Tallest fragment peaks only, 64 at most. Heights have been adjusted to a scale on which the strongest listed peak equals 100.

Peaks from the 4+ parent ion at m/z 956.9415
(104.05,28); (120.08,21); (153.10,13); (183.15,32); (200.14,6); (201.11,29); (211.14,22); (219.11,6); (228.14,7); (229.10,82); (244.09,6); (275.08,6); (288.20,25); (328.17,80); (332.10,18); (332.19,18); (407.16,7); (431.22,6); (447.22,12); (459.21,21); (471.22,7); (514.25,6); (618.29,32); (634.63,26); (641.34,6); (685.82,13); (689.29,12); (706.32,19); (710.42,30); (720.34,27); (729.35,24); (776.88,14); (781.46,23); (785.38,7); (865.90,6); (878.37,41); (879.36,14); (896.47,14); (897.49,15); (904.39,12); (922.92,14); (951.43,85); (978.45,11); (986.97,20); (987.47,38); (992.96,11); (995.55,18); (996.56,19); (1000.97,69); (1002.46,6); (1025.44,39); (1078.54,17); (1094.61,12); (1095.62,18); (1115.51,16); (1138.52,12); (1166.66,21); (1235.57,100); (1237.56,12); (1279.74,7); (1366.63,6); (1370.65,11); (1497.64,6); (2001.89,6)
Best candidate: AFITHAGSHGVYESIC(cam)NGVPMVMMPLFGDQMDNAK
Assignment confidence: near certain
Chemical formula: C166H254N44O50S5 | Monoisotopic mass: 3823.7289 Da | Error: +2.1 ppm | Share of listed intensity explained: 72% | Backbone bonds with an ion: 19 of 34 | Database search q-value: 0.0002 | Order taken from the database: A1-F2, T4-A6, G7-S8, H9-V11, Y12-E13, I15-C16, P20-V22, G28-D29, Q30-M31, D32-K35
Peak annotations: 104.05 is imm. M, 120.08 is imm. F, 183.15 is internal PL-CO, 200.14 is y2-H2O, 201.11 is b2-H2O, 211.14 is internal PL, 219.11 is b2, 229.10 is internal PM, 244.09 is internal DQ, 275.08 is internal C(cam)N, 328.17 is internal VPM, 332.10 is internal C(cam)NG, 332.19 is b3, 447.22 is y4, 459.21 is internal PMVM, 618.29 is y11^2, 634.63 is b18^3, 641.34 is b6, 685.82 is b13^2, 689.29 is y6-NH3, 706.32 is y6, 720.34 is b14-H2O^2, 729.35 is b14^2, 776.88 is b15-H2O^2, 785.38 is b8, 865.90 is b16^2, 878.37 is y8, 904.39 is y16-NH3^2, 922.92 is b17^2, 951.43 is b18^2, 1000.97 is b19^2, 1025.44 is y9, 1078.54 is b11, 1138.52 is y10, 1235.57 is y11, 1366.63 is y12, 1370.65 is b13, 1497.64 is y13

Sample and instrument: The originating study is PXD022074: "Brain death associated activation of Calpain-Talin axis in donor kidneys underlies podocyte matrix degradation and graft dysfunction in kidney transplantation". The specimen is from Homo sapiens. Enzyme used for proteolysis: trypsin. Spectra were acquired on Q Exactive HF.